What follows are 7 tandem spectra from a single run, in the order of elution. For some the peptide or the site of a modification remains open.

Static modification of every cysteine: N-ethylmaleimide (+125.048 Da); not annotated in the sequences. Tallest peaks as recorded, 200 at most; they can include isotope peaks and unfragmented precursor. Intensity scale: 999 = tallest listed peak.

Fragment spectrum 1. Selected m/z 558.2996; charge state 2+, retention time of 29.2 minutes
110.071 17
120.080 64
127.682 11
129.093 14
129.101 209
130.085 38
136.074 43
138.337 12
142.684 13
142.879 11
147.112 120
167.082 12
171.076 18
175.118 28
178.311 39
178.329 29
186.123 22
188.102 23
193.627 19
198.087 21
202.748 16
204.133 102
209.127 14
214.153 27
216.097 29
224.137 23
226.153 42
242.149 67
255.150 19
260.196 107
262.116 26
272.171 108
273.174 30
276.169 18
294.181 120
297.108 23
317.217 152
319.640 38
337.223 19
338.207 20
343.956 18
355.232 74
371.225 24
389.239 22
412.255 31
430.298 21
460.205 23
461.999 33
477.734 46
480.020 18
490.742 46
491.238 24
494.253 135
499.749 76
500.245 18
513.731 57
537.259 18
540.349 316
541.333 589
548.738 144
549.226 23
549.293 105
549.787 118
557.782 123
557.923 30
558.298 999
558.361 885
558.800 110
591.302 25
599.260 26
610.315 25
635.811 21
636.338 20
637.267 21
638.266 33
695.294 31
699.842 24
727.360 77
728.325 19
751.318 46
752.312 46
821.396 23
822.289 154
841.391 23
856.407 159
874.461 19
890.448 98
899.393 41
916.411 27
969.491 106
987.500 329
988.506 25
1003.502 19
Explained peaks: y1 +K (147.11), y2 +L (260.20), y3 +E (389.24), y5 +SD (591.30), y8 +GEL (890.45), y9 +P (987.50), y9²⁺ (494.25), b2 +KP (226.15), b7 (727.36), b8 +E (856.41), b9 +L (969.49), y1-H2O (129.10), y1-NH3 (130.09), y3-H2O (371.23), b2-NH3 (209.13), precursor-H2O²⁺ (549.29), precursor-NH3²⁺ (549.79), precursor²⁺ (558.30), precursor²⁺ isotope (558.80), y9 isotope (988.51)
Peptide candidates:
1. KPGELSDELK [99%]

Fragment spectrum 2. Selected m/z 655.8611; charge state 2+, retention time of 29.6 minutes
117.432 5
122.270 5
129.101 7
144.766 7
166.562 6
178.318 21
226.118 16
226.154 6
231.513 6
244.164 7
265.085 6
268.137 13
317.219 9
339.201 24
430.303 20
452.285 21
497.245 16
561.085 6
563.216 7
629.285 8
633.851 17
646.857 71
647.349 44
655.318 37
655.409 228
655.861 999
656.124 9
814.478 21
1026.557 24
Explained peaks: y8 (814.48), y10 +PD (1026.56), b4 (497.25), b2-NH3 (268.14), precursor-H2O²⁺ (646.86), precursor-NH3²⁺ (647.35), precursor²⁺ (655.86)
Peptide candidates:
1. QRPDVVVSTPGR [60%]

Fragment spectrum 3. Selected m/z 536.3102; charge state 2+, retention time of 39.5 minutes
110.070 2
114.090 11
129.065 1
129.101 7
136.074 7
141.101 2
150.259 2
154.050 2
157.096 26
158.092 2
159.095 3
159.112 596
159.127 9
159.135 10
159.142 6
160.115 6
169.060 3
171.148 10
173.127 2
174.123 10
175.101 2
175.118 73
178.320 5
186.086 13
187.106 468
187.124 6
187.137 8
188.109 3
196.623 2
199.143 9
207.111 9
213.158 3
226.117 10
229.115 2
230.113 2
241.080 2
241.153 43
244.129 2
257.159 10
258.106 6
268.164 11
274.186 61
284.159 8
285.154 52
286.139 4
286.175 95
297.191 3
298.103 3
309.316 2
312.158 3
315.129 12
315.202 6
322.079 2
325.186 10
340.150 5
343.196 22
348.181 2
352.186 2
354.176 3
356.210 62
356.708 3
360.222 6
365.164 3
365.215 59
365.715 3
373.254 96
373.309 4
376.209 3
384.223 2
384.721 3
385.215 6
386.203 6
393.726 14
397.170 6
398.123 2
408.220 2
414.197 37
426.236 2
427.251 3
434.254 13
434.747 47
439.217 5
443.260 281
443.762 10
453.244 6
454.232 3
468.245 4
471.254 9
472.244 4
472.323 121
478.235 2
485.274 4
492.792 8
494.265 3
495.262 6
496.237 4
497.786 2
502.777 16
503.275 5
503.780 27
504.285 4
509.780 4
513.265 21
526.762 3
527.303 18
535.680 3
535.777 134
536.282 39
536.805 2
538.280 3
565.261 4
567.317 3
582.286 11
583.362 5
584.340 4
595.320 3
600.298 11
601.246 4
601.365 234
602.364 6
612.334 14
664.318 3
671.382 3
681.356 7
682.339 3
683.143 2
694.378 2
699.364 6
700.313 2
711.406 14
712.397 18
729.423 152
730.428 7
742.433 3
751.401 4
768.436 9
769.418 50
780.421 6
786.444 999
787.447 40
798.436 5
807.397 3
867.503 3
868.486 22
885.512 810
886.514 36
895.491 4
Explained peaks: y1 +R (175.12), y2 +V (274.19), y3 +V (373.25), y4 +V (472.32), y5 +E (601.37), y6 +Q (729.42), y6²⁺ (365.22), y7 +G (786.44), y7²⁺ (393.73), y8 +V (885.51), y8²⁺ (443.26), y9²⁺ +V (492.79), b2 +SV (187.11), b3 +V (286.18), b4 +G (343.20), b5 +Q (471.25), b6 +E (600.30), b7 +V (699.36), b8 +V (798.44), y1-NH3 (158.09), y2-NH3 (257.16), y5-NH3 (584.34), y6-H2O (711.41), y6-NH3 (712.40), y6-H2O²⁺ (356.21), y7-H2O (768.44), y7-NH3 (769.42), y7-H2O²⁺ (384.72), y7-NH3²⁺ (385.22), y8-H2O (867.50), y8-NH3 (868.49), y8-H2O²⁺ (434.25), y8-NH3²⁺ (434.75), b3-H2O (268.16), b4-H2O (325.19), b5-H2O (453.24), b5-NH3 (454.23), b6-H2O (582.29), b7-H2O (681.36), b7-NH3 (682.34), b8-H2O (780.42), a2 (159.11), a4 (315.20), precursor-H2O²⁺ (527.30), int. VG-CO (129.10), int. VG (157.10), int. VV-CO (171.15), int. GQ (186.09), int. VV (199.14), int. QE-CO (230.11), int. QE (258.11), int. VGQ (285.15), int. GQE (315.13), int. VVGQ (384.22), int. VGQE (414.20), int. EVVV (427.25), b2 isotope (188.11), y6²⁺ isotope (365.72), y8²⁺ isotope (443.76), y5 isotope (602.36), y6 isotope (730.43), y7 isotope (787.45), y8 isotope (886.51)
Peptide candidates:
1. SVVGQEVVVR [99%]

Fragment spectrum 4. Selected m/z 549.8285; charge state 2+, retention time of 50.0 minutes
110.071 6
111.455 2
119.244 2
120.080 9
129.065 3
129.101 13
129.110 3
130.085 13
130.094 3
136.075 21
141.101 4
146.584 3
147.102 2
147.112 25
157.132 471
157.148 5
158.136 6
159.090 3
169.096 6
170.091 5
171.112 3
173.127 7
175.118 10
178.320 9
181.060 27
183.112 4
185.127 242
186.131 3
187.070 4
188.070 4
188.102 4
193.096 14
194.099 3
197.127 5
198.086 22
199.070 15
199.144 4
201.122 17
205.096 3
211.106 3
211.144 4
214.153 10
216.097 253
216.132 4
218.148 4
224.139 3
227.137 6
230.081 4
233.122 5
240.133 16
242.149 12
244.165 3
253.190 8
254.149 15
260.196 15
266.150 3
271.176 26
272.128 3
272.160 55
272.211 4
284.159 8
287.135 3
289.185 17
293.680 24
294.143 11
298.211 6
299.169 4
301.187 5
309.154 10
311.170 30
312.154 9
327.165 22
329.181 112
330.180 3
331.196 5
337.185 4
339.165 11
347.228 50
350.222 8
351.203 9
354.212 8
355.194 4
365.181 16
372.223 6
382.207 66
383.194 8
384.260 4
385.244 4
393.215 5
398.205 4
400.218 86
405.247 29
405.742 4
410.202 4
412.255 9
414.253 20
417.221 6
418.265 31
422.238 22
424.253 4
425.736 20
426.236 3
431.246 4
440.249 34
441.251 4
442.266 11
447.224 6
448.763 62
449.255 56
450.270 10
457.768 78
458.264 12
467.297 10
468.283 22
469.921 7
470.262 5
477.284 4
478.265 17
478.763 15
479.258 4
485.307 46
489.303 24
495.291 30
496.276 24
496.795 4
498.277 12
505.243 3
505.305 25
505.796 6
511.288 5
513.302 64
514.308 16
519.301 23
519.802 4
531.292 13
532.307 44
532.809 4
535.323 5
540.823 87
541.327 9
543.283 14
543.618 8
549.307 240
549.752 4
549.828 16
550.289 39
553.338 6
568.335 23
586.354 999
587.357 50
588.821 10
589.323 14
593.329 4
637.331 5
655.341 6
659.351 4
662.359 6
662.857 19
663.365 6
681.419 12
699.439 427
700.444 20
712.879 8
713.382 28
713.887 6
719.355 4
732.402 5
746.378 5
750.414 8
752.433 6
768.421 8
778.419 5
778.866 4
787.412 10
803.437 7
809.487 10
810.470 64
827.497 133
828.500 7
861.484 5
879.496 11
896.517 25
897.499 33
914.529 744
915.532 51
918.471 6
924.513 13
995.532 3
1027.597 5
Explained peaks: y1 +K (147.11), y2 +L (260.20), y3 +S (347.23), y4 +A (418.27), y5 +A (489.30), y6 +P (586.35), y6²⁺ (293.68), y7 +L (699.44), y7²⁺ (350.22), y8 +Q (827.50), y8²⁺ (414.25), y9 +S (914.53), y9²⁺ (457.77), b2 +AL (185.13), b3 +S (272.16), b4 +Q (400.22), b5 +L (513.30), b8 +PAA (752.43), y1-H2O (129.10), y1-NH3 (130.09), y8-H2O (809.49), y8-NH3 (810.47), y8-H2O²⁺ (405.25), y8-NH3²⁺ (405.74), y9-H2O (896.52), y9-NH3 (897.50), y9-H2O²⁺ (448.76), y9-NH3²⁺ (449.26), y10-H2O²⁺ (505.31), y10-NH3²⁺ (505.80), b3-H2O (254.15), b4-H2O (382.21), b4-NH3 (383.19), b5-H2O (495.29), b5-NH3 (496.28), b6-NH3 (593.33), a2 (157.13), a3 (244.17), a4 (372.22), a5 (485.31), precursor-H2O²⁺ (540.82), precursor²⁺ (549.83), int. PA-CO (141.10), int. PA (169.10), int. LS-CO (173.13), int. LS-H2O (183.11), int. SQ-CO (188.10), int. SQ-H2O (198.09), int. LS (201.12), int. LP (211.14), int. QL-CO (214.15), int. SQ (216.10), int. PAA (240.13), int. QL (242.15), int. LSQ-H2O (311.17), int. PAAS (327.17), int. LSQ (329.18), int. SQLP (426.24), int. PAASL (440.25), int. LSQL (442.27), a2 isotope (158.14), b2 isotope (186.13), int. PAASL isotope (441.25), b5 isotope (514.31), precursor-H2O²⁺ isotope (541.33), y6 isotope (587.36), y7 isotope (700.44), y8 isotope (828.50), y9 isotope (915.53)
Peptide candidates:
1. ALSQLPAASLK [99%]

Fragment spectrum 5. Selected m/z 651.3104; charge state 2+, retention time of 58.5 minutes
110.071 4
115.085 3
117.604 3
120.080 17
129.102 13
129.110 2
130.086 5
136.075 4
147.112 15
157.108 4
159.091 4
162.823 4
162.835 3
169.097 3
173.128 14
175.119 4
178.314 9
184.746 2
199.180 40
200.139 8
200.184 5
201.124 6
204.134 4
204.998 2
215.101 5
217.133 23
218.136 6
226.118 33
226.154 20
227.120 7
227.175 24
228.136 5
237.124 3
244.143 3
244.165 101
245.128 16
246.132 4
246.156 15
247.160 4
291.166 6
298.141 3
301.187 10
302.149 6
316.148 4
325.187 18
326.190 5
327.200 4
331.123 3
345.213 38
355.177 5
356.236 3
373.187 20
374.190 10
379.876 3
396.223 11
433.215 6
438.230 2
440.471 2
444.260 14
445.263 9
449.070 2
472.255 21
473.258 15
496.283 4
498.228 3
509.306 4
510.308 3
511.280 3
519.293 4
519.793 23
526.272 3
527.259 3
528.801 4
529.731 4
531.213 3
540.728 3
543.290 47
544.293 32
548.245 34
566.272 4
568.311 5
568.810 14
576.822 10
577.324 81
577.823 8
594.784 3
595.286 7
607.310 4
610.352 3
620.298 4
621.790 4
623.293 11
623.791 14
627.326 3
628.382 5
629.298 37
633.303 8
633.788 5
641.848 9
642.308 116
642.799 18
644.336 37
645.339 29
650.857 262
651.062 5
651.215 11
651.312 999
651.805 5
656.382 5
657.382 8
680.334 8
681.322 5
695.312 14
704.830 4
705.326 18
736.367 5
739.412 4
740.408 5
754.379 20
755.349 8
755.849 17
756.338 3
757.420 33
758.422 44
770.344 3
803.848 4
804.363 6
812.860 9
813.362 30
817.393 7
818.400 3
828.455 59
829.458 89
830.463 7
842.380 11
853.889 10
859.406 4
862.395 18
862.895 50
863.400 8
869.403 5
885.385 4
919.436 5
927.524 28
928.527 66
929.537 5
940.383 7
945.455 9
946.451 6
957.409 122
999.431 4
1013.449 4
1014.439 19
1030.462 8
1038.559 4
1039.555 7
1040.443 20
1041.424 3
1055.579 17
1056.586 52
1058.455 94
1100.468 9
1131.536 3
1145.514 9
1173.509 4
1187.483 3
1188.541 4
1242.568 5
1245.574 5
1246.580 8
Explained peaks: y1 +K (147.11), y2 +P (244.17), y3 +T (345.21), y5 +FD (607.31), y6 +F (754.38), y7 +D (869.40), y9 +FE (1145.51), b3 +RFE (433.22), b4 +D (548.25), b5 +F (695.31), b6 +F (842.38), b7 +D (957.41), b8 +T (1058.46), b8²⁺ (529.73), y1-H2O (129.10), y1-NH3 (130.09), y2-H2O (226.15), y3-H2O (327.20), y6-H2O (736.37), b7-NH3 (940.38), b8-H2O (1040.44), b8-NH3 (1041.42), a8 (1030.46), precursor-H2O²⁺ (642.31), precursor-NH3²⁺ (642.80), precursor²⁺ (651.31), immonium F (120.08)
Peptide candidates:
1. RFEDFFDTPK [99%]
Probably mixed in: IIVDTYGGWGAHGGGAFSGK [z=3] - y2 (204.13), b2 (227.18), y3 (291.17), y8 (680.33), y9 (817.39), y11 (945.46), y12 (1131.54), y14 (1245.57)

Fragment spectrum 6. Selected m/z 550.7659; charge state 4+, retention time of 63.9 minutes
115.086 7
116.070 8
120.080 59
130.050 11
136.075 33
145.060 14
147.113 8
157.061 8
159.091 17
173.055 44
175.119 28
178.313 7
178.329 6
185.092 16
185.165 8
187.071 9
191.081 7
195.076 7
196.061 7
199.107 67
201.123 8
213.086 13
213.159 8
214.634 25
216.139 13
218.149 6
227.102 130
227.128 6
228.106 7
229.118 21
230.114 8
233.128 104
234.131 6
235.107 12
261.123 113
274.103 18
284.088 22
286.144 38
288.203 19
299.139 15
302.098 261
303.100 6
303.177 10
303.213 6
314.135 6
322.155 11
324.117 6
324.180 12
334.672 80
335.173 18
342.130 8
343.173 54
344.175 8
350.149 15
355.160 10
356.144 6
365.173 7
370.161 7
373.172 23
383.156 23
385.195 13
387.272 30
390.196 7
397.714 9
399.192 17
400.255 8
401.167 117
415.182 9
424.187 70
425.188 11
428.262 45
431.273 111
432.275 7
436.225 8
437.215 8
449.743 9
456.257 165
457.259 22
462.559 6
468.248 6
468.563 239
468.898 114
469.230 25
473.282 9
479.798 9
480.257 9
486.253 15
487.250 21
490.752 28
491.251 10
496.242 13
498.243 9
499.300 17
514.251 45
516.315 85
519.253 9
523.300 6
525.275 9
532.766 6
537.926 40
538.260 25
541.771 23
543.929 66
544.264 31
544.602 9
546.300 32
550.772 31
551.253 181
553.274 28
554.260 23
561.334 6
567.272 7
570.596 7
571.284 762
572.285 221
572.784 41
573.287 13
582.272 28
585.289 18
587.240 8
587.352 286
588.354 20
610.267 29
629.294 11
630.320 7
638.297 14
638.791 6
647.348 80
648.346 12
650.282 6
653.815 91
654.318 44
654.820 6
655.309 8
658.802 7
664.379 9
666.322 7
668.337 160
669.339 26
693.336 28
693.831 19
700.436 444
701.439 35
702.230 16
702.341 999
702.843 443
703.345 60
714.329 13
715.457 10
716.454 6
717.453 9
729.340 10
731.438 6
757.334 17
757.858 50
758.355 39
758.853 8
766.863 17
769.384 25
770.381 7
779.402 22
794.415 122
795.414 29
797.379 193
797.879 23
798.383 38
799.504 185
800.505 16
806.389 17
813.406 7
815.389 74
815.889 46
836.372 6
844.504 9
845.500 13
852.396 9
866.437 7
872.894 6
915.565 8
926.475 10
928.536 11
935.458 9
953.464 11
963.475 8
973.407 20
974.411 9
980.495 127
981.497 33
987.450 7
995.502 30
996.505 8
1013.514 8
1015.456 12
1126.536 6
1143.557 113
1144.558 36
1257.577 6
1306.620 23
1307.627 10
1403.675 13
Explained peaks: y1 +K (147.11), y2 +R (303.21), y3 +Q (431.27), y3²⁺ (216.14), y4 +D (546.30), y5 +T (647.35), y5²⁺ (324.18), y6 +F (794.42), y6²⁺ (397.71), y7 +W (980.50), y7²⁺ (490.75), y8 +Y (1143.56), y9 +Y (1306.62), y9²⁺ (653.82), y10 +P (1403.68), y10²⁺ (702.34), y10³⁺ (468.56), y11²⁺ +E (766.86), y12²⁺ +P (815.39), y12³⁺ (543.93), y13²⁺ +D (872.89), y13³⁺ (582.27), b3 +REG (343.17), b4 +I (456.26), b5 +D (571.28), b5²⁺ (286.14), b6 +P (668.34), b6²⁺ (334.67), b7 +E (797.38), b7²⁺ (399.19), y5-NH3 (630.32), y7-NH3 (963.48), y8-NH3 (1126.54), y10-H2O²⁺ (693.34), y11-H2O²⁺ (757.86), y12-H2O²⁺ (806.39), b5-H2O (553.27), b5-NH3 (554.26), a4 (428.26), a7 (769.38), int. DP-CO (185.09), int. EG (187.07), int. PE-CO (199.11), int. ID-CO (201.12), int. DP (213.09), int. PE (227.10), int. ID (229.12), int. PY-CO (233.13), int. PY (261.12), int. YW-CO (322.16), int. DPE-H2O (324.12), int. DPE (342.13), int. YW (350.15), int. EGID (415.18), int. PYY (424.19), int. PYYW (610.27), int. PEPYY (650.28), int. PYYWF (757.33), immonium F (120.08), immonium Y (136.08), immonium W (159.09), int. PE isotope (228.11), int. PY-CO isotope (234.13), b6²⁺ isotope (335.17), b3 isotope (344.18), int. PYY isotope (425.19), y3 isotope (432.28), b4 isotope (457.26), y10³⁺ isotope (468.90), y10³⁺ 2nd isotope (469.23), y7²⁺ isotope (491.25), y12³⁺ isotope (544.26), y12³⁺ 2nd isotope (544.60), b5 isotope (572.29), b5 2nd isotope (573.29), y5 isotope (648.35), y9²⁺ isotope (654.32), y9²⁺ 2nd isotope (654.82), b6 isotope (669.34), y10²⁺ isotope (702.84), y10²⁺ 2nd isotope (703.35), y11-H2O²⁺ isotope (758.36), y11-H2O²⁺ 2nd isotope (758.85), a7 isotope (770.38), y6 isotope (795.41), b7 isotope (798.38), y12²⁺ isotope (815.89), y7 isotope (981.50), y8 isotope (1144.56), y9 isotope (1307.63)
Peptide candidates:
1. REGIDPEPYYWFTDQRK [99%]
Probably mixed in: DGEVLAEVIR [z=2] - b2 (173.06), y1 (175.12), y2 (288.20), b3 (302.10), y3 (387.27), b4 (401.17), b5 (514.25), y4 (516.32), b6 (585.29), y5 (587.35), y6 (700.44), b7 (714.33), y7 (799.50)

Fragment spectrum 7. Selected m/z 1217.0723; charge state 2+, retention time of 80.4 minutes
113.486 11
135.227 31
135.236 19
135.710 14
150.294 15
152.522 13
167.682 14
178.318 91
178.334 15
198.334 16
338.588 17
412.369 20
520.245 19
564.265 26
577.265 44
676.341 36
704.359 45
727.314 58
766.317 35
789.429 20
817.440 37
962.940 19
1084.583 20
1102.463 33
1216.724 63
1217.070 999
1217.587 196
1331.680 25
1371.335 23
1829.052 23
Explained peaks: y4 (577.27), y5 +V (676.34), y6 +L (789.43), y11 (1331.68), b5 (727.31), b8 +PYD (1102.46), b12²⁺ (766.32), y9-NH3 (1084.58), precursor²⁺ (1217.07)
Peptide candidates:
1. CRDQVPYDETQALLVCTTK [90%]

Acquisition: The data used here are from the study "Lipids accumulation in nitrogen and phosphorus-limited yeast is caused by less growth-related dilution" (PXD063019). Organisms in this study: Yarrowia lipolytica and Rhodotorula toruloides. Conditions of this sample: strain: IFO0880; material: cells; method: label-free data-dependent acquisition, Orbitrap Fusion Lumos. The proteins were cleaved with trypsin. Ion dissociation was performed by HCD.